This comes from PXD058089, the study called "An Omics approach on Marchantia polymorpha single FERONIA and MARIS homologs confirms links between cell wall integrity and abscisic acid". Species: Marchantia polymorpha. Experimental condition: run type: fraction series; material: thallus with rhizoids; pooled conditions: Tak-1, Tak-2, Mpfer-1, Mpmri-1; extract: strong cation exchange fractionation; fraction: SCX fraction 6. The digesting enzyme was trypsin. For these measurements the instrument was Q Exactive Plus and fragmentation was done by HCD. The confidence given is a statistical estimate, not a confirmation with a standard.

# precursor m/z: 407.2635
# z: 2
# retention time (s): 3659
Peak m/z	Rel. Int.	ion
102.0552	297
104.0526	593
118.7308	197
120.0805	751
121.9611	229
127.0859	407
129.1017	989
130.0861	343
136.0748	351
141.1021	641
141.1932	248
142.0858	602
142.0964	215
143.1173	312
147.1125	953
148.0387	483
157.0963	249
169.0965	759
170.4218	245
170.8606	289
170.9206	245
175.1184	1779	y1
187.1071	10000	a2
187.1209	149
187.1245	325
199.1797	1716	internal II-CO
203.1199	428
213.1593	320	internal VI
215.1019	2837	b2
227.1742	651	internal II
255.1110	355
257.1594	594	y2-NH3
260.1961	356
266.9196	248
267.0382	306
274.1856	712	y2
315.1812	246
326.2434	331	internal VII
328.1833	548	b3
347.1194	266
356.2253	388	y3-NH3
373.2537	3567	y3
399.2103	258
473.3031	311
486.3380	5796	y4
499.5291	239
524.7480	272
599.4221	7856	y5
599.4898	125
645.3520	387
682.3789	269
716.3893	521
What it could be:
1) DVIIVVR: 99%
Mods: none
Precursor error: +0.6 ppm
Intensity explained: 72%
Bonds covered: 5 of 6
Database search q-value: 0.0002
Source protein: Ubiquinol oxidase (AXG93_4620s1360, A0A176VYI1)
Residues: 320-326
Residues whose order the peaks leave open: D1-V2